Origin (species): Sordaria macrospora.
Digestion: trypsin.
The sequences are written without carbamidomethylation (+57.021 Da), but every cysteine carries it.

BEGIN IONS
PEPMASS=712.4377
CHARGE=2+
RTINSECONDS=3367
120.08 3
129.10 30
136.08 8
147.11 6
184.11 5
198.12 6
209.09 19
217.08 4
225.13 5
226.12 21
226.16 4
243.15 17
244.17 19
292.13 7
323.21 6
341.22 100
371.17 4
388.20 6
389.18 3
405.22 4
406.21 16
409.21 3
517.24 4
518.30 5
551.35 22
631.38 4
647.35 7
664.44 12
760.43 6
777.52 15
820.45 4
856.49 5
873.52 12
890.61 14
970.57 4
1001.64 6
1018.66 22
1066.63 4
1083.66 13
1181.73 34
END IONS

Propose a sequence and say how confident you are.
NKYQILLPLPPK
Estimated confidence: 0.99
Alternative assignments: none close

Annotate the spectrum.
341.22 y3, 1181.73 y10, 129.10 y1-H2O, 1018.66 y9, 551.35 y5, 226.12 b2-NH3, 244.17 y2, 243.15 b2, 406.21 b3, 777.52 y7, 890.61 y8, 1083.66 b9, 873.52 b7, 664.44 y6, 136.08 Y immonium, 647.35 b5, 292.13 internal-YQ, 760.43 b6, 1001.64 y9-NH3, 147.11 y1, 388.20 b3-H2O, 323.21 y3-H2O, 856.49 b7-NH3, 225.13 b2-H2O, 518.30 internal-YQIL, 405.22 internal-YQI, 1066.63 b9-NH3, 970.57 b8, 517.24 b4-NH3, 226.16 y2-H2O, 389.18 b3-NH3

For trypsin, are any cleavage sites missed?
The sequence shows 1: after K2.

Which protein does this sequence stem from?
26S proteasome regulatory subunit 7 homolog (SMACR_00604, A0A8S8ZNW1), residues 151 to 162.

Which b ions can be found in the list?
b2, b3, b5, b6, b7, b8 and b9.